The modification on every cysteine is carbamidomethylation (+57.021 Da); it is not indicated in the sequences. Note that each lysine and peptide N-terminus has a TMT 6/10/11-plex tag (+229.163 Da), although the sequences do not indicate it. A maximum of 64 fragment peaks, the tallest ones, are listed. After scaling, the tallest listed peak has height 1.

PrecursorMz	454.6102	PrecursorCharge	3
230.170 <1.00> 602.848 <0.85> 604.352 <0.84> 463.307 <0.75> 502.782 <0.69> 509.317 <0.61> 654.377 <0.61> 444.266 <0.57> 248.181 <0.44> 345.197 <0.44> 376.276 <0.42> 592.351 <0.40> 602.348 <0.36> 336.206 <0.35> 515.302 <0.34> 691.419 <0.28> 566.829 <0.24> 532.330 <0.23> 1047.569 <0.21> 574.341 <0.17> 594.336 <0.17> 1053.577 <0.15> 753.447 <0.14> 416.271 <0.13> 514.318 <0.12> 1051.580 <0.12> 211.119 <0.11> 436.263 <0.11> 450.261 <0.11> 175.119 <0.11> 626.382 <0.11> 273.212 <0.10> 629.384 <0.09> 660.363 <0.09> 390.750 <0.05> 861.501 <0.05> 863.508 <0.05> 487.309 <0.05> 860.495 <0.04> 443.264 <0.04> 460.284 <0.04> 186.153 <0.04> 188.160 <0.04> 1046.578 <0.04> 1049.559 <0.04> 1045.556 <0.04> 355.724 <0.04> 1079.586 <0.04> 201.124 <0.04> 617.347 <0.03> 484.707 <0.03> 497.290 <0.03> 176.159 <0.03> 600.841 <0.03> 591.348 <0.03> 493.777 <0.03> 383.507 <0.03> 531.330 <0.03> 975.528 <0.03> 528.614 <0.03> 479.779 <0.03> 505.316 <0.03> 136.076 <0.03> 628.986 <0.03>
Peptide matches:
1. DVARVESK - 0.99
Precursor error: +0.6 ppm
Explained intensity: 51%
Cleavages seen: 7 of 7
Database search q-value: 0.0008
From protein: Phosphoenolpyruvate carboxykinase [GTP], mitochondrial (PCK2, Q16822)
Organism: Homo sapiens
Precursor neutral mass: 1360.809 Da
Interpreted peaks: y1 at 376.28 | y2 at 463.31 | y3 at 592.35 | y4 at 691.42 | y7++ at 509.32 | b1 at 345.20 | b2 at 444.27 | b3 at 515.30 | b4++ at 336.21 | b6++ at 450.26 | b7++ at 493.78 | y3-H2O at 574.34 | b3-H2O at 497.29 | b4-NH3 at 654.38 | b5-NH3 at 753.45 | a2 at 416.27 | a3 at 487.31 | whole tag at 230.17

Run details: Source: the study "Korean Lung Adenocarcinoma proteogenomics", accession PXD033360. This sample is of Homo sapiens origin. Conditions of this sample: material: lung tissue; clinical group: never-smoker lung adenocarcinoma without EGFR or ALK alteration; extract: tryptic peptides, high-pH reversed-phase fraction, global proteome; fraction: 12. Digestion was done with trypsin. These are HCD spectra acquired on Q Exactive.